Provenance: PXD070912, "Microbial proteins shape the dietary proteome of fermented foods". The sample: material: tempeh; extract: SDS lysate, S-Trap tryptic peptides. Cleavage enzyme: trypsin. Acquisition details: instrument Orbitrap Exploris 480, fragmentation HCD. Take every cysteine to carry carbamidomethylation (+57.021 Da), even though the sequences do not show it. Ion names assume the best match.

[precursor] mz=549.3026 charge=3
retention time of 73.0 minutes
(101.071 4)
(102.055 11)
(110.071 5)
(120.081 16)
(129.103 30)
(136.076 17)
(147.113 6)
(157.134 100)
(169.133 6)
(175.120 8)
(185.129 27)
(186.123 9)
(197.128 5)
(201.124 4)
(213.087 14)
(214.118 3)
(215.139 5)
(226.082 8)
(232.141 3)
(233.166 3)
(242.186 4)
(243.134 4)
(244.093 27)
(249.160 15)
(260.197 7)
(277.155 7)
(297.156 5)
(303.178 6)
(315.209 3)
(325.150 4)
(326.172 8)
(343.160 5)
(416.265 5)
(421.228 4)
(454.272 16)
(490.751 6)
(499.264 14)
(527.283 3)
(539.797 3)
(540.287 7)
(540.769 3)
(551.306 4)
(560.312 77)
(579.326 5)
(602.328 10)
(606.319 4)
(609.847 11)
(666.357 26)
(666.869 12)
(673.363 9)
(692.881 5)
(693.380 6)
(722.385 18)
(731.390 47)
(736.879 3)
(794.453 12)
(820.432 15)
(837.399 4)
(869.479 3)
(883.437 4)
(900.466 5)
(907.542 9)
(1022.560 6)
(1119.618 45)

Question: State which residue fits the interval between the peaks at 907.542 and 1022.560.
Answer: The gap equals 115.018 and corresponds to aspartate (D), which has a residue mass of 115.027.

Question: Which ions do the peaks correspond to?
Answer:
ion	m/z
y1	175.120
y3	303.178
y4	416.265
y5	579.326
y6	666.357
y7	794.453
y8	907.542
y8 2+	454.272
y9	1022.560
y10	1119.618
y10 2+	560.312
y11 2+	609.847
y12 2+	666.869
y13 2+	731.390
b2	185.129
b5	527.283
y10-H2O 2+	551.306
y13-H2O 2+	722.385
a2	157.134
internal VP-CO	169.133
internal NV-CO	186.123
internal VP	197.128
internal PD	213.087
internal NV	214.118
internal IE-CO	215.139
internal EN-H2O	226.082
internal LK	242.186
internal IE	243.134
internal EN	244.093
internal YL-CO	249.160
internal YL	277.155
internal ENV-H2O	325.150
internal PDL	326.172
internal ENV	343.160
E immonium	102.055
Y immonium	136.076

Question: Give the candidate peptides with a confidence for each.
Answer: AIENVPDLKSYLGAR
Confidence: 0.99

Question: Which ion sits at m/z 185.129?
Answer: m/z 185.129 corresponds to b2, i.e. the first 2 residues (AI), charge 1+.

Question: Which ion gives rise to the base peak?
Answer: Ion: a2. m/z: 157.134. Corresponds to the first 2 residues (AI), charge 1+, minus CO.

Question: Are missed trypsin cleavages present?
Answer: Yes: after K9 (1 in all).